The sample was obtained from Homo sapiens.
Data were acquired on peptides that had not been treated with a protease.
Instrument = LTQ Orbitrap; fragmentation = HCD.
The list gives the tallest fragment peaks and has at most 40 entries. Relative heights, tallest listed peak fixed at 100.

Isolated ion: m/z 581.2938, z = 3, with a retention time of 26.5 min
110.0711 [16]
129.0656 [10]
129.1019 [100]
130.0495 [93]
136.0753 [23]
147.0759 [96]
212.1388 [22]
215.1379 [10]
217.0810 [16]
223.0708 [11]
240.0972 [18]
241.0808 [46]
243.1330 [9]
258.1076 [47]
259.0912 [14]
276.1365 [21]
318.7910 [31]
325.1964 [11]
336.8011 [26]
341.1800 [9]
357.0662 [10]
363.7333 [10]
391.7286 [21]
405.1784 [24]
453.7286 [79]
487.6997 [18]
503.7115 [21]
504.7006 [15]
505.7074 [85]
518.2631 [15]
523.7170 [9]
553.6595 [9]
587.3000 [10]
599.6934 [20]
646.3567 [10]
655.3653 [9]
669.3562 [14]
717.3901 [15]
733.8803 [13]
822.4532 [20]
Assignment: M(+15.99)KELKAYKSELEEQ, probability 99%
Formula: C75H124N18O27S | Precursor mass error: -0.5 ppm | Share of listed intensity explained: 40% | Bonds covered: 8 of 13 | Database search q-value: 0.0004 | Order taken from the database: M1-K2, Y7-L11
Explained peaks:
- 147.0759: y1
- 130.0495: y1-NH3
- 258.1076: y2-H2O
- 405.1784: b3
- 136.0753: imm(Y)
- 212.1388: b2-CH4SO
- 276.1365: b2
- 717.3901: b6
- 518.2631: b4
- 669.3562: b11^2
- 259.0912: y2-NH3
- 733.8803: b12^2
- 129.0656: y1-H2O
- 646.3567: b5
- 341.1800: b3-CH4SO